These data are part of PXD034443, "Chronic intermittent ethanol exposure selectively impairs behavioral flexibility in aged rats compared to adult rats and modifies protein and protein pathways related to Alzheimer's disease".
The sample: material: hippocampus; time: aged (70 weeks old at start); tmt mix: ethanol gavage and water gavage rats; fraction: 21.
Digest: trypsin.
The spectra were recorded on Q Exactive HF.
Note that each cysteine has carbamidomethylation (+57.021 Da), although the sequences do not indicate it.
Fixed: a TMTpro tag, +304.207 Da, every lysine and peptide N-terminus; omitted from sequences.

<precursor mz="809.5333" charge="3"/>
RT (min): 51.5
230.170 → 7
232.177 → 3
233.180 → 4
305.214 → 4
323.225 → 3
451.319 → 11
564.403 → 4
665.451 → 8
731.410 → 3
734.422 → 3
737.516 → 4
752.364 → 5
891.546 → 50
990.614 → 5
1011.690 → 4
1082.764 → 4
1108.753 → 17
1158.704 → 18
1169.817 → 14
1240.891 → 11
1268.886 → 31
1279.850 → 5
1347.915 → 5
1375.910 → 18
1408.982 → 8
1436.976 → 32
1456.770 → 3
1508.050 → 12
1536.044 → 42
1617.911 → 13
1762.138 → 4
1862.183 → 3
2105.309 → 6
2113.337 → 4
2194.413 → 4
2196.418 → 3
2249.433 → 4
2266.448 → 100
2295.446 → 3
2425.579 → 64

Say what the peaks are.
- tag ion, 305.214
- y1, 451.319
- y2, 564.403
- y3, 665.451
- b1, 737.516
- y5, 891.546
- y6, 990.614
- y8, 1158.704
- b2, 1169.817
- a3, 1240.891
- b3, 1268.886
- a5, 1408.982
- b5, 1436.976
- a6, 1508.050
- b6, 1536.044
- b8, 1762.138

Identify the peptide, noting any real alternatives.
KKVPAVPETLK
Probability correct: 0.99

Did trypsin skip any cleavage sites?
Cleavage did not occur after K1 and K2; the total is 2.

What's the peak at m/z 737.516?
Assignment for m/z 737.516: b1, i.e. the first residue (K), charge 1+.

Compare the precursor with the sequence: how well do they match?
Against the calculated m/z of 809.5332, the error is +0.1 ppm.